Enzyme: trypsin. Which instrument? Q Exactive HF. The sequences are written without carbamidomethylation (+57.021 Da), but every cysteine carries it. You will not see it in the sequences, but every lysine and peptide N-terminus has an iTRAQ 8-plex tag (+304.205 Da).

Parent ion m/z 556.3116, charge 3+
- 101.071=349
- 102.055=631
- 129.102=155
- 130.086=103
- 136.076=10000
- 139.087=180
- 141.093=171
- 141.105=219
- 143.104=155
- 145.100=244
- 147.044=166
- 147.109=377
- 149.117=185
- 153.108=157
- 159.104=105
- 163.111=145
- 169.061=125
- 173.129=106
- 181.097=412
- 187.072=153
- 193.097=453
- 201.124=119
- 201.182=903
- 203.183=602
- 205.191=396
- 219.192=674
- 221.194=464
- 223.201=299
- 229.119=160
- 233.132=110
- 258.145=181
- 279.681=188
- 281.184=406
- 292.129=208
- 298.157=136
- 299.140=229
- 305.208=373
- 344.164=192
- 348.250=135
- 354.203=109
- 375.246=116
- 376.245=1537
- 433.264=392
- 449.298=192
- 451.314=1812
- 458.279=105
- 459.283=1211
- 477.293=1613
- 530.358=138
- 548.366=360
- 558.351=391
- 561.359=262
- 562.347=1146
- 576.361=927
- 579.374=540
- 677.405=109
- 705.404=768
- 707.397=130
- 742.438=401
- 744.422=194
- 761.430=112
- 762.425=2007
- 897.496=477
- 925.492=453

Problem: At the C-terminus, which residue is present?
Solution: Lysine (K)

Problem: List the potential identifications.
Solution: ATVEGYYQK
Confidence: near certain, 99%

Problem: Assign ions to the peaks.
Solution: imm. Y at 136.08 | b5 at 762.43 | y1 at 451.31 | b2 at 477.29 | b1 at 376.25 | b2-H2O at 459.28 | y2-NH3 at 562.35 | b3 at 576.36 | b4 at 705.40 | imm. E at 102.06 | y2 at 579.37 | a6 at 897.50 | b6 at 925.49 | y3 at 742.44 | b3-H2O at 558.35 | tag ion at 305.21 | a3 at 548.37 | imm. Q at 101.07 | y2-H2O at 561.36 | int(YQ) at 292.13 | b5-H2O at 744.42 | a2 at 449.30 | int(VE) at 229.12 | int(EG) at 187.07 | a1 at 348.25 | int(EG-H2O) at 169.06 | int(TV) at 201.12 | a4 at 677.41 | int(TV-CO) at 173.13

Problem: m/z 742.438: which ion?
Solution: The peak at m/z 742.438 is y3: the last 3 residues (YQK), charge 1+.